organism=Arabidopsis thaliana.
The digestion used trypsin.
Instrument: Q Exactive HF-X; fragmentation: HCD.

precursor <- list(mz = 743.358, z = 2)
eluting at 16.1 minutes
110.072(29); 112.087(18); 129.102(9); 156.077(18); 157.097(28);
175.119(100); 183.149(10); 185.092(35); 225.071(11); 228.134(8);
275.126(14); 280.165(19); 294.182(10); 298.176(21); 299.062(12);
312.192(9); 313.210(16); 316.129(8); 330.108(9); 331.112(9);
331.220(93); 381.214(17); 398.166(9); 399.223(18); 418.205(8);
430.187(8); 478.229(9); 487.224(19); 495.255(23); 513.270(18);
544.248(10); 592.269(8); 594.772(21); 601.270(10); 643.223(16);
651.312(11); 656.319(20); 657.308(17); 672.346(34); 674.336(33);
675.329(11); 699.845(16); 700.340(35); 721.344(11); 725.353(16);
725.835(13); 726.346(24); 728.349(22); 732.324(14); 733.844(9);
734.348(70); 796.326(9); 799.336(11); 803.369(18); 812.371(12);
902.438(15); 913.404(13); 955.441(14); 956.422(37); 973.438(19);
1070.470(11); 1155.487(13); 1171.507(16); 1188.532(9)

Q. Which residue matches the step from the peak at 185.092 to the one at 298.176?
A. Between the peaks lies a gap of 113.084, matching leucine or isoleucine (L/I), for which the residue mass is 113.084.

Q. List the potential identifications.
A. SPITNPSDNNDRR, 99%

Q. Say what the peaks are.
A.
- 112.09: imm(R-NH3)
- 157.10: a2
- 175.12: y1
- 185.09: b2
- 280.17: b3-H2O
- 294.18: internal PIT-H2O
- 298.18: b3
- 312.19: internal PIT
- 313.21: y2-H2O
- 331.22: y2
- 381.21: b4-H2O
- 399.22: b4
- 430.19: y7-NH3 2+
- 478.23: y8-H2O 2+
- 487.22: y8 2+
- 495.26: b5-H2O
- 513.27: b5
- 544.25: y9 2+
- 594.77: y10 2+
- 651.31: y11 2+
- 656.32: y5-H2O
- 657.31: y5-NH3
- 674.34: y5
- 699.85: y12 2+
- 734.35: prec-H2O 2+
- 812.37: b8
- 955.44: y8-H2O
- 956.42: y8-NH3
- 973.44: y8
- 1070.47: y9-NH3
- 1155.49: b11
- 1171.51: y10-NH3
- 1188.53: y10

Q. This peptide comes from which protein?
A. Probable carotenoid cleavage dioxygenase 4, chloroplastic (CCD4, O49675), residues 42 to 54; it is shared, with other genes numbering 3.

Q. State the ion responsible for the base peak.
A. For m/z 175.119, the assignment is y1: the last residue (R), charge 1+.

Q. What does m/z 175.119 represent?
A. The m/z 175.119 peak is y1, meaning the last residue (R), charge 1+.